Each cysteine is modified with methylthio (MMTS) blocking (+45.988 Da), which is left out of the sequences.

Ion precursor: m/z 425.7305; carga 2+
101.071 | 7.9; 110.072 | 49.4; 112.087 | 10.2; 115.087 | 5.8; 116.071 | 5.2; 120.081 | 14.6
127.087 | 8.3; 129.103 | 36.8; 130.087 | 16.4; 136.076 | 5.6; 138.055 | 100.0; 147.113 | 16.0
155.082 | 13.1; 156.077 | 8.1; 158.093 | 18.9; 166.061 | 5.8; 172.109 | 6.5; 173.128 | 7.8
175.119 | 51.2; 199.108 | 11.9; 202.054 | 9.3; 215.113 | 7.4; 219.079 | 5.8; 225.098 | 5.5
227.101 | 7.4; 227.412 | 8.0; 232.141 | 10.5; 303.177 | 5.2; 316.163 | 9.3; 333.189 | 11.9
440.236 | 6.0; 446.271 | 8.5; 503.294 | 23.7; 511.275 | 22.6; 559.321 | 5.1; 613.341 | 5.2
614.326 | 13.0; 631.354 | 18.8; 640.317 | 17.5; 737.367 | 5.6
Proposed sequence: LPEAHQR, very high
Modified residues: none
Formula: C36H59N13O11
Calculated monoisotopic mass: 849.4457 Da
Cleavages seen: 6 of 6
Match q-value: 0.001
Protein match: Valine--tRNA ligase (VARS1, P26640)
Location: 701-707
Protein's organism: Homo sapiens
Residues whose order the peaks leave open: none
Ion assignments:
mz,ion
175.119,y1
303.177,y2
440.236,y3
511.275,y4
640.317,y5
737.367,y6
158.093,y1-NH3
101.071,immonium Q
110.072,immonium H
112.087,immonium R-NH3

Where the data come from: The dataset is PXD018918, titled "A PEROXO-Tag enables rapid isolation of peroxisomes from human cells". The analysed material came from Homo sapiens. Conditions of this sample: strain: HEK293T; material: whole-cell lysate; extract: none (whole-cell digest); pool: Control-PEROXO and HA-PEROXO cells combined, high pH fractionated. The sample was digested using trypsin. Measured on Q Exactive HF-X.